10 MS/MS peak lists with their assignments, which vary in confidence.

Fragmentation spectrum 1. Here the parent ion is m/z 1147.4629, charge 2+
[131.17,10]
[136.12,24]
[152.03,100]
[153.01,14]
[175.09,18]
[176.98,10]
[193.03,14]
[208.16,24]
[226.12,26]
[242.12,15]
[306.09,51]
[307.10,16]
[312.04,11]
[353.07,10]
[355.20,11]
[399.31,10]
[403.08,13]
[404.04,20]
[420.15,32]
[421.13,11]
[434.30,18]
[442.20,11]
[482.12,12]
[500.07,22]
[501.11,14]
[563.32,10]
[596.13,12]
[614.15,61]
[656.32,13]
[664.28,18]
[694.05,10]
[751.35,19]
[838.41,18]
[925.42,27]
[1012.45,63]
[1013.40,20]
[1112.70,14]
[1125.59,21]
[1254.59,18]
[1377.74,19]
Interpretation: IQQDSES[Phospho]GDELSSSSTEQMR, favoured, 65%; IQQDS[Phospho]ESGDELSSSSTEQMR, outside chance, 35%
Too few site-determining ions to place the modification firmly.
From protein: Rho GTPase-activating protein 12 (Arhgap12, Q8C0D4); Residues: 207-226
Fragment assignments for the first candidate: 175.09 = y1+, 242.12 = b2+, 306.09 = y2+, 353.07 = b3-NH3+, 434.30 = y3+, 563.32 = y4+, 664.28 = y5+, 751.35 = y6+, 838.41 = y7+, 925.42 = y8+ or b8+, 1012.45 = y9+, 1013.40 = y9+ isotope, 1125.59 = y10+, 1254.59 = y11+

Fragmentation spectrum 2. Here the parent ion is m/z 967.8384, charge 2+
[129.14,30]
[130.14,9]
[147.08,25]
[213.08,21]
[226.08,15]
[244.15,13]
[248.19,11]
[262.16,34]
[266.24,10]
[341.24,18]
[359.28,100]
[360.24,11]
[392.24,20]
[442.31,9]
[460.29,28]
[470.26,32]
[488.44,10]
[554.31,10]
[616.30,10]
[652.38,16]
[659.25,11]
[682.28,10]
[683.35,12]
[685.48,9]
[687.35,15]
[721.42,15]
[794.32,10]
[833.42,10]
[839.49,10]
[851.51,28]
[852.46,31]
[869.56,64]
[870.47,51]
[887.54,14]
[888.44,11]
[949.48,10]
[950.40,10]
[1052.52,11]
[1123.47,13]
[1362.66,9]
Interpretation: no reliable match

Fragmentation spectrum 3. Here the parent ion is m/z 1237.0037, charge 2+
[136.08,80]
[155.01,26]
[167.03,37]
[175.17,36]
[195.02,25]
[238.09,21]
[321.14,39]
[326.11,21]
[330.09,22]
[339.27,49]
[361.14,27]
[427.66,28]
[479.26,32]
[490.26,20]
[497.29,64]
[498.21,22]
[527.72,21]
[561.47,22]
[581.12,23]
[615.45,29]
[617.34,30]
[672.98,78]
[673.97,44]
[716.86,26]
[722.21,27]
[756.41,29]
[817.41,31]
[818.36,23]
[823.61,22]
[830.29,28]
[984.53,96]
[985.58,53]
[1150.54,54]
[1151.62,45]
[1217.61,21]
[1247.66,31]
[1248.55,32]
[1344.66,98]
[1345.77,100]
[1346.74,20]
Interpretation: ASPTGT[Phospho]PGTT[Phospho]PPPS[Phospho]PGGGVGGAAWR, outside chance, 30%; AS[Phospho]PTGTPGTT[Phospho]PPPS[Phospho]PGGGVGGAAWR, outside chance, 30%; ASPTGTPGT[Phospho]T[Phospho]PPPS[Phospho]PGGGVGGAAWR, outside chance, 5%; ASPT[Phospho]GTPGTT[Phospho]PPPS[Phospho]PGGGVGGAAWR, outside chance, 5%
Too few site-determining ions to place the modification firmly.
Fragment assignments for the first candidate: 175.17 = y1+, 238.09 = b3-H2O+, 339.27 = b4-H2O+, 361.14 = y2+, 497.29 = b6-H3PO4+, 498.21 = b6-H3PO4+ isotope, 617.34 = y6+, 672.98 = y15-H3PO4++, 722.21 = y15++, 756.41 = y8-NH3+, 830.29 = y9+, 984.53 = y11+, 985.58 = y11+ isotope, 1150.54 = y13-H3PO4+, 1247.66 = y14-H3PO4+, 1248.55 = y13+, 1344.66 = y15-H3PO4+, 1345.77 = y14+, 1346.74 = y14+ isotope

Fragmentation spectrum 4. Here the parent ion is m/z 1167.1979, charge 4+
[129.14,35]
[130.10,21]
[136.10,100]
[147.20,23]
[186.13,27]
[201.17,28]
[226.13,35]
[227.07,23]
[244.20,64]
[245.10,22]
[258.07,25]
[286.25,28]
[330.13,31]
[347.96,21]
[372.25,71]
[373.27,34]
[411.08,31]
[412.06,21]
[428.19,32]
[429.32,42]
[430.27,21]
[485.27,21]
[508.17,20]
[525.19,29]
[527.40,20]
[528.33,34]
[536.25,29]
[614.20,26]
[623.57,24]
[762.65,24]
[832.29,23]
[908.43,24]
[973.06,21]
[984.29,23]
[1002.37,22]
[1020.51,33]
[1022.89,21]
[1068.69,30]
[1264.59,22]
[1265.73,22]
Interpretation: unidentified

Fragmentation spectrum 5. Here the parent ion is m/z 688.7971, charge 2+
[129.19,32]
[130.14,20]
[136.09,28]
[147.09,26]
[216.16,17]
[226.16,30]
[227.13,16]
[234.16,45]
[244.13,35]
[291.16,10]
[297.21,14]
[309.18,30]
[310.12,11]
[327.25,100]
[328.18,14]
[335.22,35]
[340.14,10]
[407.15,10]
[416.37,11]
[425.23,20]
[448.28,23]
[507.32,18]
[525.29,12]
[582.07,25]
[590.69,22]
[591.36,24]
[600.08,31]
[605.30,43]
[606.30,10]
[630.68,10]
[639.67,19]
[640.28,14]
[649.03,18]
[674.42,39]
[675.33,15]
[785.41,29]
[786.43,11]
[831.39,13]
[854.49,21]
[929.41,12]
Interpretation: none found

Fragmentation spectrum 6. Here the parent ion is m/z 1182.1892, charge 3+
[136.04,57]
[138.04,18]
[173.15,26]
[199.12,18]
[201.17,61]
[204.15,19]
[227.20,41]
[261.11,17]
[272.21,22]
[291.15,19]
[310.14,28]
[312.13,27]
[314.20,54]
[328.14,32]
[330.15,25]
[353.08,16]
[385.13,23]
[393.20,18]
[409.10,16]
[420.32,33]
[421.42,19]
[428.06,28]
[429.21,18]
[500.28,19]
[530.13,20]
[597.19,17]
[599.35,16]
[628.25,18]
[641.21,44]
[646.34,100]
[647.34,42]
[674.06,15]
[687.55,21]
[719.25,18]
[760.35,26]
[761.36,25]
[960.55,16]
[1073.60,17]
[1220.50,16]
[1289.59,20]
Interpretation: no confident match

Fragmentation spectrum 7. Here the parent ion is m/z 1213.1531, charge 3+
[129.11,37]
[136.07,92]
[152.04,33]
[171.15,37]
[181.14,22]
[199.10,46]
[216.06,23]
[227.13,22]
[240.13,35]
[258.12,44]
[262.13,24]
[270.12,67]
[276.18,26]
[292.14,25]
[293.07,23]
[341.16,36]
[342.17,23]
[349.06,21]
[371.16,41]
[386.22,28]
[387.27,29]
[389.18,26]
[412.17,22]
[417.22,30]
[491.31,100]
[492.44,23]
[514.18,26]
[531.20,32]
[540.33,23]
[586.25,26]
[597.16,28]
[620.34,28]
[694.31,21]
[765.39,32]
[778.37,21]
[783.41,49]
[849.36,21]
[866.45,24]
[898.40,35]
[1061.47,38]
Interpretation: no confident match

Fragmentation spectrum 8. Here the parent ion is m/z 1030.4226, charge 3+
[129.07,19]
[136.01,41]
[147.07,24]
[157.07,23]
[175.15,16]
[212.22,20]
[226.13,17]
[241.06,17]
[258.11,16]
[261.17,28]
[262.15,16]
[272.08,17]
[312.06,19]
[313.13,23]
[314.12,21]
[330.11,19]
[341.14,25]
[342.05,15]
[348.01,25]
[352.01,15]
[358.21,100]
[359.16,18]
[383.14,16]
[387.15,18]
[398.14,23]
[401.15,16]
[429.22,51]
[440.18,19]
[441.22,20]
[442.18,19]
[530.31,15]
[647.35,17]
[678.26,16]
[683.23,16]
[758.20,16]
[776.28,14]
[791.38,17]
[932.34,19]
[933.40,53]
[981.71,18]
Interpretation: no confident match

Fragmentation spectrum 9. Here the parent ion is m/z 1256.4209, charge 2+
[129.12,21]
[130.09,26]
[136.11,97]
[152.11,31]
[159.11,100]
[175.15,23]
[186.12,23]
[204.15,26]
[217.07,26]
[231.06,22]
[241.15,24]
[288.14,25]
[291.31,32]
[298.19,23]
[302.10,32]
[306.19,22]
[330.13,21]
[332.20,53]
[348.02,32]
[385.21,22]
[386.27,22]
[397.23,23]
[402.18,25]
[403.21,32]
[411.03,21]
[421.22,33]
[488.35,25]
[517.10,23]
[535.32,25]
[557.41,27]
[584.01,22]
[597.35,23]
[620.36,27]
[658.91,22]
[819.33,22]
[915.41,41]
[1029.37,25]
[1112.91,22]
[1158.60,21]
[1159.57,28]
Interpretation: unidentified

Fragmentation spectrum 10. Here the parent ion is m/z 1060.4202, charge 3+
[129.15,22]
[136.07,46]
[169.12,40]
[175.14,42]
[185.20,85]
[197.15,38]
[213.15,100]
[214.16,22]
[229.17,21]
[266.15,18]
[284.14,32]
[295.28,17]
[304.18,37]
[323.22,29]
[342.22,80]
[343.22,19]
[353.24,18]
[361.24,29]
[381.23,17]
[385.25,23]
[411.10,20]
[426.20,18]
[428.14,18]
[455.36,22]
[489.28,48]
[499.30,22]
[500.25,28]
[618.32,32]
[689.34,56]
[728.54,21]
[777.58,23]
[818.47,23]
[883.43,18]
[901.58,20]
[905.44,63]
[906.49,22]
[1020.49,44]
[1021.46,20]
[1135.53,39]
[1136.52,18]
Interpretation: not identified

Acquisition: The analysed material came from Mus musculus. Spectrometer: Orbitrap Fusion Lumos. Fragment tolerance: 0.5 m/z.